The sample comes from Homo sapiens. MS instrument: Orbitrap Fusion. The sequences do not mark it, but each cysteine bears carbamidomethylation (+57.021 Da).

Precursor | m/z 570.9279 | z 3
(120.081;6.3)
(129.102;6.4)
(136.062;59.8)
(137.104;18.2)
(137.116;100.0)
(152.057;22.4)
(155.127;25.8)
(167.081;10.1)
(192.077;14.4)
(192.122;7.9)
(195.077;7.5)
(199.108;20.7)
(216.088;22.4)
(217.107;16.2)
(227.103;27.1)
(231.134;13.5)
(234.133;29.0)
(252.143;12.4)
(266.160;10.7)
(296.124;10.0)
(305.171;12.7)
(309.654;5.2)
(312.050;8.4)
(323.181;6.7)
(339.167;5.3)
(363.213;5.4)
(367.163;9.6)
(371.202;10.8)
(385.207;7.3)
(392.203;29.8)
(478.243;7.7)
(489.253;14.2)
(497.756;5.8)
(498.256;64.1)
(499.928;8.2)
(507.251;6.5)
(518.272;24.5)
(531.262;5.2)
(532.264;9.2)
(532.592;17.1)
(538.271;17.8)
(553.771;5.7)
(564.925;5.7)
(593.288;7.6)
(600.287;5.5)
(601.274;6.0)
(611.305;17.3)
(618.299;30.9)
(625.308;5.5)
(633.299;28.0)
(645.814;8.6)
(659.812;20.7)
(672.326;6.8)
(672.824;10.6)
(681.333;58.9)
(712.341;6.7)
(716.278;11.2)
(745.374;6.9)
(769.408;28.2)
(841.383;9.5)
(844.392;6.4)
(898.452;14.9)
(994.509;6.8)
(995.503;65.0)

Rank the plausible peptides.
DK[Label:13C(6)15N(2)]AS[Phospho]PEPEK[Label:13C(6)15N(2)]DFSEK[Label:13C(6)15N(2)]
Posterior probability: 0.99

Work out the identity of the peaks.
137.12 y1-H2O; 995.50 y8; 498.26 y8 2+; 681.33 y12-H3PO4 2+; 618.30 b6-H3PO4; 392.20 b4-H3PO4; 234.13 b2-H2O; 769.41 y6; 633.30 y5; 227.10 int PE; 155.13 y1; 518.27 y4; 199.11 int PE-CO; 538.27 precursor-H3PO4 3+; 611.31 y10 2+; 532.59 y13 3+; 898.45 y7; 489.25 b5-H3PO4; 305.17 b3-H2O; 252.14 b2; 716.28 b6; 371.20 y3; 266.16 y2-H2O; 645.81 y11-H3PO4 2+; 478.24 int PEK[Label:13C(6)15N(2)]D; 385.21 y6 2+; 323.18 b3; 712.34 int PEK[Label:13C(6)15N(2)]DFS; 844.39 b8-H3PO4; 120.08 immonium F; 564.93 precursor-H2O 3+; 553.77 y9-H2O 2+; 625.31 int PEK[Label:13C(6)15N(2)]DF; 363.21 int PEK[Label:13C(6)15N(2)]; 309.65 b6-H3PO4 2+